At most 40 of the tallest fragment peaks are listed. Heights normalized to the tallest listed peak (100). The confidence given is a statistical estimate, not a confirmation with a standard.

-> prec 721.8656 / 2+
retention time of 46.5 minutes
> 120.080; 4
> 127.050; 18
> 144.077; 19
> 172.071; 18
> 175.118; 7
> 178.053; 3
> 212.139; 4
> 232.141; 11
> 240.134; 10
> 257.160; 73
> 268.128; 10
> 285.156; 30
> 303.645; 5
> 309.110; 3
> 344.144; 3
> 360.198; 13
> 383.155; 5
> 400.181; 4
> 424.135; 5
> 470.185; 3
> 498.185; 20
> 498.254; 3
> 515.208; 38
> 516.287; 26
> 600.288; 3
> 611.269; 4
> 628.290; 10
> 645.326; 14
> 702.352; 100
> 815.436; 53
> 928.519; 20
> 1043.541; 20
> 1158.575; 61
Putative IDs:
1. (+57.02)-NLDDLLGEGVQGR	0.45
Measured neutral mass: 1441.717 Da
Peak labels:
ion	m/z
a1+	144.077
b1+	172.071
y1+	175.118
y2+	232.141
a2+	257.160
b2-NH3+	268.128
b2+	285.156
LDD internal	344.144
y3+	360.198
b3-NH3+	383.155
b3+	400.181
b4-NH3+	498.185
b4+	515.208
y5+	516.287
b5-NH3+	611.269
b5+	628.290
y6+	645.326
y7+	702.352
y8+	815.436
y9+	928.519
y10+	1043.541
y11+	1158.575

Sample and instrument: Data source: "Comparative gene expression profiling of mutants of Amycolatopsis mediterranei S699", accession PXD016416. The sample was taken from Amycolatopsis mediterranei S699. The sample: material: cells. Proteins were digested with trypsin. Instrument: Q Exactive.